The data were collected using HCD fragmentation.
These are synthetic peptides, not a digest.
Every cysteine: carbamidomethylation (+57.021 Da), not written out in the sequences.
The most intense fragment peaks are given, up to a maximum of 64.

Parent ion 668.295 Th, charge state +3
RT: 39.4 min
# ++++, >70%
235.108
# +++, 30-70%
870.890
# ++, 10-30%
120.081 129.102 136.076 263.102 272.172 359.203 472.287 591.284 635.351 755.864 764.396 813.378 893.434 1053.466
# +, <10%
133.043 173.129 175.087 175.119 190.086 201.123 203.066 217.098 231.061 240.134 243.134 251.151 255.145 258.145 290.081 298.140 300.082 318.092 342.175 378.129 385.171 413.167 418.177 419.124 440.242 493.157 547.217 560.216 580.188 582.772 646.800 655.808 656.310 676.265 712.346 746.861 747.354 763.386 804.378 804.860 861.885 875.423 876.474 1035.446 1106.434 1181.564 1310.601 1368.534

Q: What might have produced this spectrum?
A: DFDDSLEKCEEYLSPR
Estimated probability: 99%

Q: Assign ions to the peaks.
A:
- y(1), 175.119
- y(2), 272.172
- y(3), 359.203
- y(4), 472.287
- y(5), 635.351
- y(6), 764.396
- y(7), 893.434
- y(8), 1053.466
- y(9), 1181.564
- y(9) 2+, 591.284
- y(10), 1310.601
- y(10) 2+, 655.808
- y(11) 2+, 712.346
- y(12) 2+, 755.864
- y(13) 2+, 813.378
- y(14) 2+, 870.890
- b(2), 263.102
- b(3), 378.129
- b(4), 493.157
- b(5), 580.188
- b(11), 1368.534
- y(2)-NH3, 255.145
- y(3)-NH3, 342.175
- y(7)-H2O, 875.423
- y(8)-H2O, 1035.446
- y(9)-NH3 2+, 582.772
- y(10)-H2O 2+, 646.800
- y(12)-H2O 2+, 746.861
- y(13)-H2O 2+, 804.378
- y(13)-NH3 2+, 804.860
- y(14)-H2O 2+, 861.885
- a(2), 235.108
- int(SL-CO), 173.129
- int(SL), 201.123
- int(DS), 203.066
- int(DD), 231.061
- int(EK-H2O), 240.134
- int(LE), 243.134
- int(EK), 258.145
- int(CE), 290.081
- int(DDS-H2O), 300.082
- int(DDS), 318.092
- int(EKC), 418.177
- int(CEE), 419.124
- int(EKCE), 547.217
- imm. F, 120.081
- imm. C(cam), 133.043
- imm. Y, 136.076
- y(10) 2+ 13C, 656.310